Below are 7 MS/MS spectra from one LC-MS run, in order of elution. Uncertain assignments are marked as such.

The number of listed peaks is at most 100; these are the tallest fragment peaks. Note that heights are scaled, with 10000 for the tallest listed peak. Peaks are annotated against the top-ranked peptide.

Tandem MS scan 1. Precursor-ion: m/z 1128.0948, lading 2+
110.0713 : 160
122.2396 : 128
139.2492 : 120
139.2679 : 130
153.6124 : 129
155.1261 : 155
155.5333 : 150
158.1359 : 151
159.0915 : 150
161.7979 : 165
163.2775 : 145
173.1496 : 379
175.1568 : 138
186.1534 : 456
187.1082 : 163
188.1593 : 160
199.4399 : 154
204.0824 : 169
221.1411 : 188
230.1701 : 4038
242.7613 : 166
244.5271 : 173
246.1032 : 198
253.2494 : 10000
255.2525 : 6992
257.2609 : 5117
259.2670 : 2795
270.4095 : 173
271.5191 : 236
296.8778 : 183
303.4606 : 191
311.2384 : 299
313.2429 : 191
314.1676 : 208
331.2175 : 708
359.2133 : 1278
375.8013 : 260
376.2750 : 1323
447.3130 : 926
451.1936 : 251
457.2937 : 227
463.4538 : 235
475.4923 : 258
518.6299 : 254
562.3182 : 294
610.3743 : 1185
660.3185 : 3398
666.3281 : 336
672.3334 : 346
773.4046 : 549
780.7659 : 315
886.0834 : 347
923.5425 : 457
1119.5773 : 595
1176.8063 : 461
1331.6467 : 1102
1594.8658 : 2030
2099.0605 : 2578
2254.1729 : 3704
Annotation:
y1+ +K(tmt) 376.2750
y2+ +A 447.3130
y3+ +Y 610.3743
y6+ +AIE 923.5425
y12+ 1594.8658
b1+ +(tmt)-E 359.2133
b3+ +WD 660.3185
b4+ +I 773.4046
b9+ 1331.6467
b9++ 666.3281
a1+ 331.2175
parent+ 2254.1729
imm. W 159.0915
tag ion 230.1701
Best candidate: (tmt)-EWDITGREDAIEYAK(tmt) selected as M+1
Certainty: 99%
Other candidates: nothing close
Mods: a TMT 6/10/11-plex tag on the N-terminus and a TMT 6/10/11-plex tag on K15; Matched intensity: 37%; Bond coverage: 7 of 14; Precursor neutral mass: 2254.175 Da (M+1 peak)

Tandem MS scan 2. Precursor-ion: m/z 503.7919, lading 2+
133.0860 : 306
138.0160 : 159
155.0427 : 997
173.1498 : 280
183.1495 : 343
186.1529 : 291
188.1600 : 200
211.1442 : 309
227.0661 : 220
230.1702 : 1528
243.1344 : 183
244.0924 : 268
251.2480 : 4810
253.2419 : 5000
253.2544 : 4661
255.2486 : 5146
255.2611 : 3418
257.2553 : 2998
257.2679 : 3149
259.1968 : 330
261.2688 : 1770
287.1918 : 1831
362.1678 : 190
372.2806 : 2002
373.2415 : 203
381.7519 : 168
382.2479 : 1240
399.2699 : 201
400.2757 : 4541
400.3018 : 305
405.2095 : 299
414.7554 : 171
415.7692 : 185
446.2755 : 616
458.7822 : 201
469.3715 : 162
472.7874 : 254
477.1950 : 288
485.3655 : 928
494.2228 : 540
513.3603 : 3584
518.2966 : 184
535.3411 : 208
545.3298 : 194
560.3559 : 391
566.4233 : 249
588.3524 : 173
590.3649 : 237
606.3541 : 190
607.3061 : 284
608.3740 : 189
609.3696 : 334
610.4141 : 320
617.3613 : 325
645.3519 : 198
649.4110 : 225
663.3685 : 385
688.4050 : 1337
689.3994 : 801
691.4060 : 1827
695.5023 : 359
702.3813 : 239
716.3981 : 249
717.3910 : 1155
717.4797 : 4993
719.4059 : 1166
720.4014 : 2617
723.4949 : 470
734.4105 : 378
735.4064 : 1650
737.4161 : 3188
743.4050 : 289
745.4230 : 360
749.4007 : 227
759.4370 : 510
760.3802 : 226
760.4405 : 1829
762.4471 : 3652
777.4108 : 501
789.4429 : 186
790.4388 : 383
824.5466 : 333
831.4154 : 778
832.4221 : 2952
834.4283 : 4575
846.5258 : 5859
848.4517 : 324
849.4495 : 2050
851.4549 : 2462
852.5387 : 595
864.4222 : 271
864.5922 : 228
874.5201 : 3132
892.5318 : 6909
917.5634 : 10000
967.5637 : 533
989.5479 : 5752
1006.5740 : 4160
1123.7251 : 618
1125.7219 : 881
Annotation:
y4+ 494.2228
y5+ +I 607.3061
b1+ +(tmt)-G 287.1918
b2+ +I 400.2757
b3+ +I 513.3603
b4+ +P 610.4141
b5+ +L 723.4949
b6+ +E(na) 874.5201
y4-NH3+ 477.1950
y6-H2O+ 702.3813
a1+ 259.1968
a2+ 372.2806
a3+ 485.3655
a5+ 695.5023
a6+ 846.5258
parent+ 1006.5740
tag ion 230.1702
Best candidate: (tmt)-GIIPLEN + a sodium ion in place of a proton (+21.982 Da) (site open)
Certainty: 75%
Other candidates: nothing close
Precursor neutral mass: 1005.569 Da

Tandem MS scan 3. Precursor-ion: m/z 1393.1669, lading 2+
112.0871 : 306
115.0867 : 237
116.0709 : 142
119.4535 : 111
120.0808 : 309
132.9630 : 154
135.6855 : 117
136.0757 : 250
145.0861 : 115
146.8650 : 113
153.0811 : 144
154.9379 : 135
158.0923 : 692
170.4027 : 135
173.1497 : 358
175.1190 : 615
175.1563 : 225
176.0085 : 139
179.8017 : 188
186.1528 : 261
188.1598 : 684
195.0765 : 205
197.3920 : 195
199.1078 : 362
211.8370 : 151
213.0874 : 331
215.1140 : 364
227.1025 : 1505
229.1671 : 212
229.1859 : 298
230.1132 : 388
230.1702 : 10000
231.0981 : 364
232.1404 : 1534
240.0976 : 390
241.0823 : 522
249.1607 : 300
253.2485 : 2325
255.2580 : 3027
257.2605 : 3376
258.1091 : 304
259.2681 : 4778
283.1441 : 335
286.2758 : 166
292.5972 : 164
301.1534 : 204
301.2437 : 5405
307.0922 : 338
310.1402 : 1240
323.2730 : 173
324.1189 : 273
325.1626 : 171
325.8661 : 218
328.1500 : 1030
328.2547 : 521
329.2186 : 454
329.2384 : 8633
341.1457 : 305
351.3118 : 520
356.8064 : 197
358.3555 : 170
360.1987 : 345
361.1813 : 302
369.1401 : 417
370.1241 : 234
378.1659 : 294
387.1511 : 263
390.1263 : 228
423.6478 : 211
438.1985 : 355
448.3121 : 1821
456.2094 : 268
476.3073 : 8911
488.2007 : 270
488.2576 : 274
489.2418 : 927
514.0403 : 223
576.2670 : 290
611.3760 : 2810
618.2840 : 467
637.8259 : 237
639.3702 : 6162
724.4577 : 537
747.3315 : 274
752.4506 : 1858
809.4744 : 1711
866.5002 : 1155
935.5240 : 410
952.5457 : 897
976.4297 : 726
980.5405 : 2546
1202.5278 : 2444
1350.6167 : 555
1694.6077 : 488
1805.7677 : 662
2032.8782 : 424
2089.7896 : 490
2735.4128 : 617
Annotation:
y1+ +R 175.1190
y2+ +G 232.1404
y3+ +Q(deam) 361.1813
y4+ +Q 489.2418
y5+ +E 618.2840
y6+ +E 747.3315
y8+ +TQ 976.4297
y10+ +PE 1202.5278
y15+ 1805.7677
b1+ +(tmt)-V 329.2384
b2+ +F 476.3073
b3+ +Y 639.3702
b4+ +L 752.4506
b5+ +G 809.4744
b6+ +G 866.5002
b7+ +N 980.5405
y1-NH3+ 158.0923
y2-NH3+ 215.1140
a1+ 301.2437
a2+ 448.3121
a3+ 611.3760
a4+ 724.4577
a7+ 952.5457
int(PE-CO) 199.1078
int(ET-H2O) 213.0874
int(PE) 227.1025
int(TQ) 230.1132
int(ET) 231.0981
int(QE-H2O) 240.0976
int(QE) 258.1091
int(PET-H2O) 310.1402
int(PET) 328.1500
int(NPE) 341.1457
int(QEE-H2O) 369.1401
int(TEF) 378.1659
int(QEE) 387.1511
int(PETQ) 456.2094
int(ETQE) 488.2007
imm. R-NH3 112.0871
imm. F 120.0808
imm. Y 136.0757
tag ion 230.1702
Best candidate: (tmt)-VFYLGGNPETEFPETQEEQQ(deam)GR
Certainty: 60%
Other candidates: (tmt)-VFYLGGNPETEFPETQEEQ(deam)QGR 35%
The fragments leave the site open.
Precursor neutral mass: 2784.319 Da

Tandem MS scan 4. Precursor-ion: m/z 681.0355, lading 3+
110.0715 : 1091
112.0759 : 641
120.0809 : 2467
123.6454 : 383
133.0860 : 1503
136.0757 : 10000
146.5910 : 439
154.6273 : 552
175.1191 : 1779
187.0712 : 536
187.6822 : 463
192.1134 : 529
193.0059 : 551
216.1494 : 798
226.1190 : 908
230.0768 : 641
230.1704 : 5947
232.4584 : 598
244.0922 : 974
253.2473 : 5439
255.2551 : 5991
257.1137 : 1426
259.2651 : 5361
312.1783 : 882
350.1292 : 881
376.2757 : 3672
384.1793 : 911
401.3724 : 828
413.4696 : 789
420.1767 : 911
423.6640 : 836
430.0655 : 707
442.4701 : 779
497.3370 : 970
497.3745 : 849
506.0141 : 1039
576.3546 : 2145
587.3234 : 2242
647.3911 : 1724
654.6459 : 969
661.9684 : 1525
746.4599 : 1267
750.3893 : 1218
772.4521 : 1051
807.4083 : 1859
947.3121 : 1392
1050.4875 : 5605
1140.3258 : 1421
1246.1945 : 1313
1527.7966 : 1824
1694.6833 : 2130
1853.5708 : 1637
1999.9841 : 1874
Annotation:
y1+ +K(tmt) 376.2757
y3+ +AE 576.3546
y4+ +A 647.3911
y5+ +V 746.4599
b3+ +(tmt)-LDE 587.3234
b4+ +Y 750.3893
b5+ +G 807.4083
b7+ +QD 1050.4875
imm. Y 136.0757
tag ion 230.1704
Best candidate: (tmt)-LDEYGQDLMVAAEK(tmt) selected as M+1
Certainty: 90%
Other candidates: nothing close
Mods: a TMT 6/10/11-plex tag on the N-terminus and a TMT 6/10/11-plex tag on K14; Matched intensity: 38%; Bond coverage: 8 of 13; Protein match: Amidase domain-containing protein (KIW84_071938, A0A9D4VKD1); Precursor neutral mass: 2040.085 Da (M+1 peak)

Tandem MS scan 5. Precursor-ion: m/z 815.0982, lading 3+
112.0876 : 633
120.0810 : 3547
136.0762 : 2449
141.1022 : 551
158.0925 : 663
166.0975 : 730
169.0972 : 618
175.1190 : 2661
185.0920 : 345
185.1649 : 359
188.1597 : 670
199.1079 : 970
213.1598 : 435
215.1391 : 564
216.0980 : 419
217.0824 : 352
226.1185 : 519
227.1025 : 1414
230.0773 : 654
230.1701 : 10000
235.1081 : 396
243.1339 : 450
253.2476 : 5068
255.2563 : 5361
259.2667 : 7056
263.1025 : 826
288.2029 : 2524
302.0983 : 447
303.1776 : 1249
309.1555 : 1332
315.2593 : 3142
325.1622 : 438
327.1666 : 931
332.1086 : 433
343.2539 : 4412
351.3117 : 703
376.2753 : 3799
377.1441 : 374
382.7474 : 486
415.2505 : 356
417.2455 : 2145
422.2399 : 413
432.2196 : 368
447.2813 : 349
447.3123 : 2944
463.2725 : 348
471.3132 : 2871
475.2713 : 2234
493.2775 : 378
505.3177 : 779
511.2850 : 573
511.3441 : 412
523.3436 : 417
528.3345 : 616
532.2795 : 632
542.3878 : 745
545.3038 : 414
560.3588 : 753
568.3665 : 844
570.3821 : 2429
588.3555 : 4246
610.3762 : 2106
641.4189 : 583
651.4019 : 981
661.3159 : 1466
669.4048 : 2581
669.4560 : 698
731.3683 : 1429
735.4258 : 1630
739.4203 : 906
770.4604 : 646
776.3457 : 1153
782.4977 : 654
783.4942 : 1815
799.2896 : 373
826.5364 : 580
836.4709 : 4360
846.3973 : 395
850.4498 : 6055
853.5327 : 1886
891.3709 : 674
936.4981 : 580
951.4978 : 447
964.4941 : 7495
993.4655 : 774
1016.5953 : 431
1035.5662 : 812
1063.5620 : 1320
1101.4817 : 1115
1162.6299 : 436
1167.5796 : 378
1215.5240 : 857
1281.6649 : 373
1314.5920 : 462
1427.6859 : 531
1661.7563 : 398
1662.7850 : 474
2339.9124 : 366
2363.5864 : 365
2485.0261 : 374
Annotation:
y1+ +K(tmt) 376.2753
y2+ +A 447.3123
y3+ +Y 610.3762
y4+ +E 739.4203
y5+ +P 836.4709
y6+ +D 951.4978
y8+ +TD 1167.5796
b3+ +(tmt)-SGT 475.2713
b4+ +L 588.3555
b5+ +F 735.4258
b6+ +D 850.4498
b7+ +N 964.4941
b8+ +V 1063.5620
b9+ +V 1162.6299
a3+ 447.2813
a4+ 560.3588
a7+ 936.4981
a8+ 1035.5662
int(TDD) 332.1086
int(FDN) 377.1441
imm. F 120.0810
imm. Y 136.0762
tag ion 230.1701
Best candidate: (tmt)-SGTLFDNVVITDDPEYAK(tmt) selected as M+1
Certainty: 99%
Other candidates: nothing close
Mods: a TMT 6/10/11-plex tag on the N-terminus and a TMT 6/10/11-plex tag on K18; Matched intensity: 41%; Bond coverage: 14 of 17; Protein match: Calreticulin (KIW84_064128, A0A9D4WAS3); Precursor neutral mass: 2442.273 Da (M+1 peak)

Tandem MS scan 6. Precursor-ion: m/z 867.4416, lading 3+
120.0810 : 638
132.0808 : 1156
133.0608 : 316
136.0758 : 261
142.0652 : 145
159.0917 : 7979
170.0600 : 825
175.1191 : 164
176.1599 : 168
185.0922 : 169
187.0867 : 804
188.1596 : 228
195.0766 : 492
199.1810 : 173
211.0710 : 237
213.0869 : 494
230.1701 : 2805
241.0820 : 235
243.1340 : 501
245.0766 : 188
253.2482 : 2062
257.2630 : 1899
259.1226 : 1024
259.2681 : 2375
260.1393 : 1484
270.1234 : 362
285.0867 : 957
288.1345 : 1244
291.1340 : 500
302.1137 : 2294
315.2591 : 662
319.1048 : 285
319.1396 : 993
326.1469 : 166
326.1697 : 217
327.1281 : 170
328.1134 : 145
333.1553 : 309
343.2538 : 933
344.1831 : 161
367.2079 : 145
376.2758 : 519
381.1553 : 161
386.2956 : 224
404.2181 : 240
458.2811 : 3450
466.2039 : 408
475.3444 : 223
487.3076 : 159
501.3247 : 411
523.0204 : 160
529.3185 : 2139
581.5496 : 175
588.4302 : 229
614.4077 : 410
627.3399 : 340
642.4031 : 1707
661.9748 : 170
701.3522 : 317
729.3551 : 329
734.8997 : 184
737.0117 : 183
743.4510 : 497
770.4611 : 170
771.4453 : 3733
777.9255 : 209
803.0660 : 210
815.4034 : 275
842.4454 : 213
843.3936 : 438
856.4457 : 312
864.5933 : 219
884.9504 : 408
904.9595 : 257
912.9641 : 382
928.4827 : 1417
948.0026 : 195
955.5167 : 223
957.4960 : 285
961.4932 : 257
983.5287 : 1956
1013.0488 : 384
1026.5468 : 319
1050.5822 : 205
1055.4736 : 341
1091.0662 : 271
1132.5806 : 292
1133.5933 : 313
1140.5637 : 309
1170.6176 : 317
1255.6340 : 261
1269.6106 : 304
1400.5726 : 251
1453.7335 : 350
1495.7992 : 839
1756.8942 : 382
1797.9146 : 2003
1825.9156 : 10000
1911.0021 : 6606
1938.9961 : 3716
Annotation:
y1+ +N 133.0608
y2+ +W 319.1396
b1+ +(tmt)-L 343.2538
b2+ +D 458.2811
b3+ +A 529.3185
b4+ +L 642.4031
b5+ +E 771.4453
b7+ +PD 983.5287
b9++ +NR 627.3399
b11+ +IE 1495.7992
b13++ +SE 856.4457
b14++ +G 884.9504
b15+ +G 1825.9156
b16+ +L 1938.9961
b17++ +I 1026.5468
b18++ +E 1091.0662
y2-NH3+ 302.1137
b16-NH3++ 961.4932
b19-H2O++ 1132.5806
a1+ 315.2591
a3+ 501.3247
a4+ 614.4077
a5+ 743.4510
a15+ 1797.9146
a16+ 1911.0021
int(PD-CO) 185.0922
int(PD) 213.0869
int(LE) 243.1340
int(TW-CO) 260.1393
int(TW-H2O) 270.1234
int(TW) 288.1345
int(IET-H2O) 326.1697
int(PDN) 327.1281
int(IET) 344.1831
imm. W 159.0917
tag ion 230.1701
Best candidate: (tmt)-LDALEPDNRIESEGGLIETWN
Certainty: 99%
Other candidates: nothing close
Mods: a TMT 6/10/11-plex tag on the N-terminus; Matched intensity: 69%; Bond coverage: 16 of 20; Precursor neutral mass: 2599.303 Da

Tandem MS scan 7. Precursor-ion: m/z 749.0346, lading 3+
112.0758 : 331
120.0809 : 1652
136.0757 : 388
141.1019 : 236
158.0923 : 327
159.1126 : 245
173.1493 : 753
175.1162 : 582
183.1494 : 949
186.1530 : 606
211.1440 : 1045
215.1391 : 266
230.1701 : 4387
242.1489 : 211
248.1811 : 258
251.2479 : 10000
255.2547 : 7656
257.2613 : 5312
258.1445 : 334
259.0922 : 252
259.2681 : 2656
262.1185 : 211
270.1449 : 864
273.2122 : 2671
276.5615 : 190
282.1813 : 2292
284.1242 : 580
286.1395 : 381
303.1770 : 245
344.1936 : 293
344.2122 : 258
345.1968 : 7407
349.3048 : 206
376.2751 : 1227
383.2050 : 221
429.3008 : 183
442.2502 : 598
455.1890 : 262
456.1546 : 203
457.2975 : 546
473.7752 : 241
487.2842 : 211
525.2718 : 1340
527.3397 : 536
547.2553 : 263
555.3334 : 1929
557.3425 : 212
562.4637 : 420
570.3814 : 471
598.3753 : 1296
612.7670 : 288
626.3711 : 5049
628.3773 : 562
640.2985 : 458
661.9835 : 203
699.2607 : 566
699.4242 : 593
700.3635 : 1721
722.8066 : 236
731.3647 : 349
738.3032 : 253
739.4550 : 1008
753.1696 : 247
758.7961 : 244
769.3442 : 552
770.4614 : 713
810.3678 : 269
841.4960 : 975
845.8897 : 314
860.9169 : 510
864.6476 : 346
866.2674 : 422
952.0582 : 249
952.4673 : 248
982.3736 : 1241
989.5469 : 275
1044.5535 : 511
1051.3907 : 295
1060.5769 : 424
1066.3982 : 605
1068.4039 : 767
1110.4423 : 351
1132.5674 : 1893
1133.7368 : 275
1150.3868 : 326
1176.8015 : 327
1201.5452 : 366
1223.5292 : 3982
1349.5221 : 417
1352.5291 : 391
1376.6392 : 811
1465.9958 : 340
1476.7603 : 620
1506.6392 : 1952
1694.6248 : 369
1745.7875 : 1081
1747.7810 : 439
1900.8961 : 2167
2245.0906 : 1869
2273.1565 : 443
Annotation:
y1+ +K[+229.1629] 376.2751
y2+ +C[+45.9877] 525.2718
y3+ +D 640.2985
y4+ +E 769.3442
y7+ +GFD[+21.9819] 1110.4423
y8+ +L 1223.5292
y11+ +PAD 1506.6392
y12++ +I 810.3678
y13++ +A 845.8897
y15+ +PL 1900.8961
b1+ +[+229.1629]-D 345.1968
b2+ +P 442.2502
b3+ +L 555.3334
b4+ +A 626.3711
b5+ +I 739.4550
b12+ 1476.7603
a3+ 527.3397
a4+ 598.3753
parent+ 2245.0906
int(PLA) 282.1813
int(PAD) 284.1242
int(DLG) 286.1395
int(LGFD[+21.9819]) 455.1890
imm. F 120.0809
tag ion 230.1701
Best candidate: (tmt)-DPLAIPADLGFDEDC(mmts)K(tmt) with a sodium ion in place of a proton (+21.982 Da); the site is not settled
Certainty: 40%
Other candidates: nothing close
Precursor neutral mass: 2244.082 Da

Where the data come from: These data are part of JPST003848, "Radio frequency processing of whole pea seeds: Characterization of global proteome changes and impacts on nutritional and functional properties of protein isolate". This one is from Lathyrus oleraceus subsp. oleraceus. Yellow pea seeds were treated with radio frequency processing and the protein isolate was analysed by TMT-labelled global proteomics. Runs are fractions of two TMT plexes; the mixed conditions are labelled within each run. The sample: material: seed protein isolate. The proteins underwent trypsin digestion. What were the spectra measured on? Q Exactive.